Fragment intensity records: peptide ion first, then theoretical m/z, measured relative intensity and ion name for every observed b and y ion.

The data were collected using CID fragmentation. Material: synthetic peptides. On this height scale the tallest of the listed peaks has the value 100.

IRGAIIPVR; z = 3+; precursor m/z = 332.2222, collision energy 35
Peak: 175.119, Intensity: 1 [y1]; Peak: 186.124, Intensity: 21 [y3(2+)]; Peak: 199.629, Intensity: 1 [b4(2+)];
Peak: 242.666, Intensity: 5 [y4(2+)]; Peak: 256.171, Intensity: 2 [b5(2+)]; Peak: 270.192, Intensity: 1 [b2];
Peak: 274.187, Intensity: 1 [y2]; Peak: 299.208, Intensity: 23 [y5(2+)]; Peak: 312.713, Intensity: 57 [b6(2+)];
Peak: 361.240, Intensity: 1 [b7(2+)]; Peak: 363.237, Intensity: 1 [y7(2+)]; Peak: 371.240, Intensity: 100 [y3];
Peak: 398.251, Intensity: 1 [b4]; Peak: 484.324, Intensity: 3 [y4]; Peak: 511.335, Intensity: 29 [b5];
Peak: 597.408, Intensity: 1 [y5]; Peak: 624.419, Intensity: 14 [b6]; Peak: 725.467, Intensity: 1 [y7]

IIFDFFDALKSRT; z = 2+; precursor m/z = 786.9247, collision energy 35
Peak: 227.175, Intensity: 2 [b2]; Peak: 276.167, Intensity: 1 [y2]; Peak: 338.211, Intensity: 1 [y6(2+)];
Peak: 363.199, Intensity: 12 [y3]; Peak: 374.244, Intensity: 1 [b3]; Peak: 395.725, Intensity: 1 [y7(2+)];
Peak: 469.259, Intensity: 2 [y8(2+)]; Peak: 489.271, Intensity: 6 [b4]; Peak: 491.294, Intensity: 16 [y4];
Peak: 542.793, Intensity: 17 [y9(2+)]; Peak: 600.306, Intensity: 8 [y10(2+)]; Peak: 604.378, Intensity: 11 [y5];
Peak: 636.339, Intensity: 5 [b5]; Peak: 649.345, Intensity: 1 [b11(2+)]; Peak: 673.841, Intensity: 100 [y11(2+)];
Peak: 675.415, Intensity: 39 [y6]; Peak: 727.396, Intensity: 32 [b12(2+)]; Peak: 730.383, Intensity: 22 [y12(2+)];
Peak: 790.442, Intensity: 4 [y7]; Peak: 898.435, Intensity: 7 [b7]; Peak: 937.510, Intensity: 35 [y8];
Peak: 969.472, Intensity: 7 [b8]; Peak: 1082.556, Intensity: 5 [b9]; Peak: 1084.579, Intensity: 25 [y9];
Peak: 1199.605, Intensity: 15 [y10]; Peak: 1210.651, Intensity: 1 [b10]; Peak: 1297.683, Intensity: 2 [b11];
Peak: 1346.674, Intensity: 26 [y11]; Peak: 1459.758, Intensity: 1 [y12]

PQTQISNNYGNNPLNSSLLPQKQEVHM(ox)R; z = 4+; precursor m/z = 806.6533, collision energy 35
Peak: 226.119, Intensity: 1 [b2]; Peak: 315.164, Intensity: 1 [y7(3+)]; Peak: 322.154, Intensity: 1 [y2];
Peak: 327.166, Intensity: 2 [b3]; Peak: 390.201, Intensity: 1 [y9(3+)]; Peak: 408.195, Intensity: 1 [y6(2+)];
Peak: 427.896, Intensity: 1 [y10(3+)]; Peak: 455.225, Intensity: 5 [b4]; Peak: 459.213, Intensity: 1 [y3];
Peak: 465.591, Intensity: 1 [y11(3+)]; Peak: 472.243, Intensity: 1 [y7(2+)]; Peak: 494.601, Intensity: 1 [y12(3+)];
Peak: 536.272, Intensity: 2 [y8(2+)]; Peak: 558.282, Intensity: 1 [y4]; Peak: 568.309, Intensity: 20 [b5];
Peak: 584.798, Intensity: 8 [y9(2+)]; Peak: 599.321, Intensity: 1 [y15(3+)]; Peak: 631.672, Intensity: 43 [y16(3+)];
Peak: 641.340, Intensity: 7 [y10(2+)]; Peak: 655.341, Intensity: 5 [b6]; Peak: 669.686, Intensity: 9 [y17(3+)];
Peak: 687.324, Intensity: 1 [y5]; Peak: 697.882, Intensity: 7 [y11(2+)]; Peak: 707.701, Intensity: 4 [y18(3+)];
Peak: 726.708, Intensity: 11 [y19(3+)]; Peak: 741.398, Intensity: 8 [y12(2+)]; Peak: 769.384, Intensity: 4 [b7];
Peak: 781.062, Intensity: 9 [y20(3+)]; Peak: 784.914, Intensity: 19 [y13(2+)]; Peak: 815.383, Intensity: 1 [y6];
Peak: 819.076, Intensity: 2 [y21(3+)]; Peak: 841.936, Intensity: 34 [y14(2+)]; Peak: 857.091, Intensity: 5 [y22(3+)];
Peak: 883.427, Intensity: 10 [b8]; Peak: 886.101, Intensity: 21 [y23(3+)]; Peak: 898.478, Intensity: 8 [y15(2+)];
Peak: 923.796, Intensity: 2 [y24(3+)]; Peak: 943.478, Intensity: 1 [y7]; Peak: 947.004, Intensity: 100 [y16(2+)];
Peak: 966.482, Intensity: 2 [y25(3+)]; Peak: 968.153, Intensity: 1 [b26(3+)]; Peak: 1000.165, Intensity: 8 [y26(3+)];
Peak: 1004.026, Intensity: 20 [y17(2+)]; Peak: 1042.851, Intensity: 1 [y27(3+)]; Peak: 1046.490, Intensity: 6 [b9];
Peak: 1071.536, Intensity: 1 [y8]; Peak: 1089.558, Intensity: 46 [y19(2+)]; Peak: 1103.512, Intensity: 1 [b10];
Peak: 1168.589, Intensity: 1 [y9]; Peak: 1171.089, Intensity: 7 [y20(2+)]; Peak: 1217.555, Intensity: 3 [b11];
Peak: 1228.111, Intensity: 2 [y21(2+)]; Peak: 1281.673, Intensity: 1 [y10]; Peak: 1285.132, Intensity: 1 [y22(2+)];
Peak: 1331.597, Intensity: 5 [b12]; Peak: 1333.662, Intensity: 1 [b24(2+)]; Peak: 1383.196, Intensity: 1 [b25(2+)];
Peak: 1428.650, Intensity: 1 [b13]; Peak: 1481.789, Intensity: 1 [y12]; Peak: 1525.243, Intensity: 1 [b27(2+)];
Peak: 1541.734, Intensity: 1 [b14]; Peak: 1655.777, Intensity: 1 [b15]

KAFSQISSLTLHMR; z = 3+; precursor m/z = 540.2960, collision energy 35
Peak: 174.108, Intensity: 1 [b3(2+)]; Peak: 175.119, Intensity: 32 [y1]; Peak: 200.139, Intensity: 3 [b2];
Peak: 222.113, Intensity: 7 [y3(2+)]; Peak: 278.655, Intensity: 4 [y4(2+)]; Peak: 281.653, Intensity: 4 [b5(2+)];
Peak: 306.159, Intensity: 17 [y2]; Peak: 329.179, Intensity: 15 [y5(2+)]; Peak: 338.195, Intensity: 11 [b6(2+)];
Peak: 347.208, Intensity: 4 [b3]; Peak: 385.721, Intensity: 7 [y6(2+)]; Peak: 425.227, Intensity: 9 [b8(2+)];
Peak: 429.237, Intensity: 17 [y7(2+)]; Peak: 434.240, Intensity: 10 [b4]; Peak: 443.218, Intensity: 43 [y3];
Peak: 472.753, Intensity: 21 [y8(2+)]; Peak: 481.769, Intensity: 4 [b9(2+)]; Peak: 529.295, Intensity: 21 [y9(2+)];
Peak: 532.293, Intensity: 35 [b10(2+)]; Peak: 556.302, Intensity: 33 [y4]; Peak: 562.298, Intensity: 17 [b5];
Peak: 588.835, Intensity: 7 [b11(2+)]; Peak: 593.324, Intensity: 15 [y10(2+)]; Peak: 636.840, Intensity: 23 [y11(2+)];
Peak: 657.350, Intensity: 79 [y5]; Peak: 657.364, Intensity: 79 [b12(2+)]; Peak: 675.382, Intensity: 16 [b6];
Peak: 710.374, Intensity: 68 [y12(2+)]; Peak: 722.884, Intensity: 13 [b13(2+)]; Peak: 745.893, Intensity: 100 [y13(2+)];
Peak: 762.414, Intensity: 10 [b7]; Peak: 770.434, Intensity: 12 [y6]; Peak: 849.446, Intensity: 14 [b8];
Peak: 857.466, Intensity: 15 [y7]; Peak: 944.498, Intensity: 18 [y8]; Peak: 962.531, Intensity: 5 [b9];
Peak: 1057.582, Intensity: 3 [y9]; Peak: 1063.578, Intensity: 3 [b10]; Peak: 1176.662, Intensity: 2 [b11];
Peak: 1185.641, Intensity: 1 [y10]; Peak: 1272.673, Intensity: 1 [y11]

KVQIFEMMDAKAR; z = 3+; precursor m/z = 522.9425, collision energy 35
Peak: 175.119, Intensity: 3 [y1]; Peak: 223.148, Intensity: 17 [y4(2+)]; Peak: 228.171, Intensity: 6 [b2];
Peak: 235.160, Intensity: 1 [b4(2+)]; Peak: 246.156, Intensity: 10 [y2]; Peak: 280.661, Intensity: 6 [y5(2+)];
Peak: 308.694, Intensity: 1 [b5(2+)]; Peak: 346.181, Intensity: 12 [y6(2+)]; Peak: 356.229, Intensity: 3 [b3];
Peak: 373.216, Intensity: 1 [b6(2+)]; Peak: 374.251, Intensity: 13 [y3]; Peak: 411.702, Intensity: 26 [y7(2+)];
Peak: 438.736, Intensity: 1 [b7(2+)]; Peak: 445.288, Intensity: 22 [y4]; Peak: 469.313, Intensity: 9 [b4];
Peak: 476.223, Intensity: 6 [y8(2+)]; Peak: 504.256, Intensity: 8 [b8(2+)]; Peak: 549.757, Intensity: 18 [y9(2+)];
Peak: 560.315, Intensity: 49 [y5]; Peak: 597.288, Intensity: 4 [b10(2+)]; Peak: 606.299, Intensity: 27 [y10(2+)];
Peak: 616.382, Intensity: 6 [b5]; Peak: 670.328, Intensity: 38 [y11(2+)]; Peak: 691.356, Intensity: 26 [y6];
Peak: 696.854, Intensity: 2 [b12(2+)]; Peak: 719.863, Intensity: 100 [y12(2+)]; Peak: 745.424, Intensity: 28 [b6];
Peak: 822.396, Intensity: 11 [y7]; Peak: 876.465, Intensity: 19 [b7]; Peak: 951.439, Intensity: 5 [y8];
Peak: 1007.505, Intensity: 2 [b8]; Peak: 1098.507, Intensity: 7 [y9]; Peak: 1122.532, Intensity: 8 [b9];
Peak: 1193.569, Intensity: 2 [b10]; Peak: 1211.591, Intensity: 2 [y10]; Peak: 1339.650, Intensity: 1 [y11]

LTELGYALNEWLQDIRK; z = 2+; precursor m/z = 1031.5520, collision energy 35
Peak: 303.214, Intensity: 5 [y2]; Peak: 344.182, Intensity: 6 [b3]; Peak: 416.298, Intensity: 43 [y3];
Peak: 457.266, Intensity: 2 [b4]; Peak: 514.287, Intensity: 7 [b5]; Peak: 531.325, Intensity: 25 [y4];
Peak: 544.298, Intensity: 2 [y8(2+)]; Peak: 601.320, Intensity: 3 [y9(2+)]; Peak: 657.862, Intensity: 3 [y10(2+)];
Peak: 659.383, Intensity: 45 [y5]; Peak: 677.350, Intensity: 5 [b6]; Peak: 693.380, Intensity: 7 [y11(2+)];
Peak: 748.388, Intensity: 12 [b7]; Peak: 772.468, Intensity: 45 [y6]; Peak: 774.912, Intensity: 15 [y12(2+)];
Peak: 803.423, Intensity: 31 [y13(2+)]; Peak: 859.965, Intensity: 61 [y14(2+)]; Peak: 861.472, Intensity: 9 [b8];
Peak: 924.486, Intensity: 37 [y15(2+)]; Peak: 958.499, Intensity: 82 [b16(2+)]; Peak: 958.547, Intensity: 82 [y7];
Peak: 975.010, Intensity: 13 [y16(2+)]; Peak: 975.515, Intensity: 20 [b9]; Peak: 1087.589, Intensity: 43 [y8];
Peak: 1104.557, Intensity: 19 [b10]; Peak: 1201.632, Intensity: 100 [y9]; Peak: 1290.636, Intensity: 11 [b11];
Peak: 1314.716, Intensity: 80 [y10]; Peak: 1385.754, Intensity: 89 [y11]; Peak: 1403.721, Intensity: 8 [b12];
Peak: 1531.779, Intensity: 9 [b13]; Peak: 1548.817, Intensity: 20 [y12]; Peak: 1605.838, Intensity: 43 [y13];
Peak: 1646.806, Intensity: 13 [b14]; Peak: 1718.922, Intensity: 4 [y14]; Peak: 1759.890, Intensity: 3 [b15];
Peak: 1847.965, Intensity: 1 [y15]; Peak: 1915.991, Intensity: 2 [b16]

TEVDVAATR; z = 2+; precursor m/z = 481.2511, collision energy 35
Peak: 175.119, Intensity: 1 [y1]; Peak: 231.098, Intensity: 56 [b2]; Peak: 259.158, Intensity: 1 [y5(2+)];
Peak: 276.167, Intensity: 6 [y2]; Peak: 316.672, Intensity: 1 [y6(2+)]; Peak: 330.166, Intensity: 15 [b3];
Peak: 347.204, Intensity: 14 [y3]; Peak: 366.206, Intensity: 2 [y7(2+)]; Peak: 418.241, Intensity: 36 [y4];
Peak: 430.727, Intensity: 1 [y8(2+)]; Peak: 445.193, Intensity: 9 [b4]; Peak: 517.309, Intensity: 13 [y5];
Peak: 544.261, Intensity: 14 [b5]; Peak: 615.298, Intensity: 7 [b6]; Peak: 632.336, Intensity: 44 [y6];
Peak: 686.336, Intensity: 3 [b7]; Peak: 731.405, Intensity: 100 [y7]; Peak: 787.383, Intensity: 1 [b8];
Peak: 860.447, Intensity: 1 [y8]

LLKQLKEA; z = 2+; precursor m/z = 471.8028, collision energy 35
Peak: 219.098, Intensity: 6 [y2]; Peak: 227.175, Intensity: 15 [b2]; Peak: 230.642, Intensity: 1 [y4(2+)];
Peak: 242.168, Intensity: 5 [b4(2+)]; Peak: 347.193, Intensity: 13 [y3]; Peak: 355.270, Intensity: 3 [b3];
Peak: 358.719, Intensity: 56 [y6(2+)]; Peak: 362.758, Intensity: 8 [b6(2+)]; Peak: 415.261, Intensity: 21 [y7(2+)];
Peak: 427.279, Intensity: 100 [b7(2+)]; Peak: 460.277, Intensity: 11 [y4]; Peak: 483.329, Intensity: 12 [b4];
Peak: 588.335, Intensity: 20 [y5]; Peak: 596.413, Intensity: 20 [b5]; Peak: 716.430, Intensity: 67 [y6];
Peak: 724.508, Intensity: 28 [b6]; Peak: 829.514, Intensity: 6 [y7]; Peak: 853.551, Intensity: 1 [b7]

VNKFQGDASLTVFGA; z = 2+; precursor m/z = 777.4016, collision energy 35
Peak: 294.145, Intensity: 7 [y3]; Peak: 342.214, Intensity: 2 [b3]; Peak: 393.213, Intensity: 2 [y4];
Peak: 395.198, Intensity: 1 [b7(2+)]; Peak: 474.233, Intensity: 1 [b9(2+)]; Peak: 489.282, Intensity: 5 [b4];
Peak: 494.261, Intensity: 4 [y5]; Peak: 581.299, Intensity: 1 [b11(2+)]; Peak: 607.345, Intensity: 6 [y6];
Peak: 617.341, Intensity: 14 [b5]; Peak: 630.833, Intensity: 5 [b12(2+)]; Peak: 674.362, Intensity: 5 [b6];
Peak: 694.377, Intensity: 8 [y7]; Peak: 704.367, Intensity: 13 [b13(2+)]; Peak: 732.878, Intensity: 100 [b14(2+)];
Peak: 765.414, Intensity: 3 [y8]; Peak: 789.389, Intensity: 4 [b7]; Peak: 860.426, Intensity: 10 [b8];
Peak: 880.441, Intensity: 1 [y9]; Peak: 937.463, Intensity: 8 [y10]; Peak: 947.458, Intensity: 5 [b9];
Peak: 1060.542, Intensity: 13 [b10]; Peak: 1065.521, Intensity: 4 [y11]; Peak: 1161.590, Intensity: 7 [b11];
Peak: 1212.589, Intensity: 3 [y12]; Peak: 1260.658, Intensity: 24 [b12]; Peak: 1340.684, Intensity: 1 [y13];
Peak: 1407.727, Intensity: 1 [b13]; Peak: 1464.748, Intensity: 1 [b14]

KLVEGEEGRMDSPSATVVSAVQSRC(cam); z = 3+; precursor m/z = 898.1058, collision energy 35
Peak: 325.158, Intensity: 1 [y5(2+)]; Peak: 335.150, Intensity: 2 [y2]; Peak: 341.255, Intensity: 5 [b3];
Peak: 393.206, Intensity: 1 [b7(2+)]; Peak: 404.193, Intensity: 2 [y7(2+)]; Peak: 422.182, Intensity: 8 [y3];
Peak: 470.297, Intensity: 5 [b4]; Peak: 499.767, Intensity: 2 [b9(2+)]; Peak: 503.261, Intensity: 2 [y9(2+)];
Peak: 527.319, Intensity: 4 [b5]; Peak: 550.240, Intensity: 22 [y4]; Peak: 565.287, Intensity: 3 [b10(2+)];
Peak: 589.303, Intensity: 4 [y11(2+)]; Peak: 622.801, Intensity: 45 [b11(2+)]; Peak: 632.819, Intensity: 2 [y12(2+)];
Peak: 649.309, Intensity: 39 [y5]; Peak: 656.361, Intensity: 9 [b6]; Peak: 666.317, Intensity: 9 [b12(2+)];
Peak: 681.346, Intensity: 6 [y13(2+)]; Peak: 714.843, Intensity: 6 [b13(2+)]; Peak: 720.346, Intensity: 40 [y6];
Peak: 758.359, Intensity: 12 [b14(2+)]; Peak: 782.375, Intensity: 7 [y15(2+)]; Peak: 785.404, Intensity: 20 [b7];
Peak: 793.878, Intensity: 35 [b15(2+)]; Peak: 807.378, Intensity: 100 [y7]; Peak: 842.425, Intensity: 7 [b8];
Peak: 844.401, Intensity: 64 [b16(2+)]; Peak: 906.446, Intensity: 87 [y8]; Peak: 943.470, Intensity: 69 [b18(2+)];
Peak: 954.457, Intensity: 26 [y18(2+)]; Peak: 986.986, Intensity: 28 [b19(2+)]; Peak: 998.527, Intensity: 5 [b9];
Peak: 1005.515, Intensity: 29 [y9]; Peak: 1018.978, Intensity: 12 [y19(2+)]; Peak: 1022.504, Intensity: 25 [b20(2+)];
Peak: 1072.039, Intensity: 30 [b21(2+)]; Peak: 1083.499, Intensity: 9 [y20(2+)]; Peak: 1106.562, Intensity: 25 [y10];
Peak: 1112.010, Intensity: 65 [y21(2+)]; Peak: 1129.567, Intensity: 4 [b10]; Peak: 1136.068, Intensity: 11 [b22(2+)];
Peak: 1176.531, Intensity: 54 [y22(2+)]; Peak: 1177.599, Intensity: 20 [y11]; Peak: 1179.584, Intensity: 8 [b23(2+)];
Peak: 1226.066, Intensity: 79 [y23(2+)]; Peak: 1244.594, Intensity: 14 [b11]; Peak: 1257.635, Intensity: 19 [b24(2+)];
Peak: 1264.631, Intensity: 6 [y12]; Peak: 1282.608, Intensity: 66 [y24(2+)]; Peak: 1331.626, Intensity: 10 [b12];
Peak: 1361.684, Intensity: 7 [y13]; Peak: 1428.679, Intensity: 1 [b13]; Peak: 1448.716, Intensity: 27 [y14];
Peak: 1515.711, Intensity: 2 [b14]; Peak: 1563.743, Intensity: 1 [y15]; Peak: 1586.748, Intensity: 2 [b15];
Peak: 1687.796, Intensity: 1 [b16]; Peak: 1694.784, Intensity: 1 [y16]; Peak: 1786.864, Intensity: 1 [b17];
Peak: 1885.932, Intensity: 1 [b18]